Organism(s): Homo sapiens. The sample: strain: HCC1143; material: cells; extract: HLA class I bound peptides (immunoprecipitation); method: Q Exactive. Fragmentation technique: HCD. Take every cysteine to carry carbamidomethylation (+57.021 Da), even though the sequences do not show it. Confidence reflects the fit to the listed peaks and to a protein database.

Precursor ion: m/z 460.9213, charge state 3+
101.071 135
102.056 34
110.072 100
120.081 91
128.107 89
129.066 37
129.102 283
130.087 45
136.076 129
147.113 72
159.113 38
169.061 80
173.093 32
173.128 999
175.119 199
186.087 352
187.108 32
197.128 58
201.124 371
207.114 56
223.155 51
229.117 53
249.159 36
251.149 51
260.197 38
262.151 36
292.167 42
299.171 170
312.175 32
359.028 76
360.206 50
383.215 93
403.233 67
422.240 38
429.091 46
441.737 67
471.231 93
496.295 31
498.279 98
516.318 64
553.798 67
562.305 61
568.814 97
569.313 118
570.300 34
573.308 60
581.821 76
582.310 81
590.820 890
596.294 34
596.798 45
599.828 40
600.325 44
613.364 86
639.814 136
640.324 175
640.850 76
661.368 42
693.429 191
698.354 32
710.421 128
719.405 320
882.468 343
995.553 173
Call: TVGQLYKESLSR (0.99)
Modifications: none | Calculated monoisotopic mass: 1379.7409 Da | Precursor error: +0.9 ppm | Matched intensity: 59% | Bonds covered: 7 of 11 | Protein match: Myosin-14 (MYH14, Q7Z406) | Measured neutral mass: 1379.742 Da
Matched peaks: y1 175.119 | y2 262.151 | y6 719.405 | y6^2+ 360.206 | y7 882.468 | y7^2+ 441.737 | y8 995.553 | y8^2+ 498.279 | y9^2+ 562.305 | y10^2+ 590.820 | b2 201.124 | y9-NH3^2+ 553.798 | y10-NH3^2+ 582.310 | a2 173.128 | internal GQ 186.087 | internal YK 292.167 | internal GQL 299.171 | imm Q 101.071 | imm E 102.056 | imm Y 136.076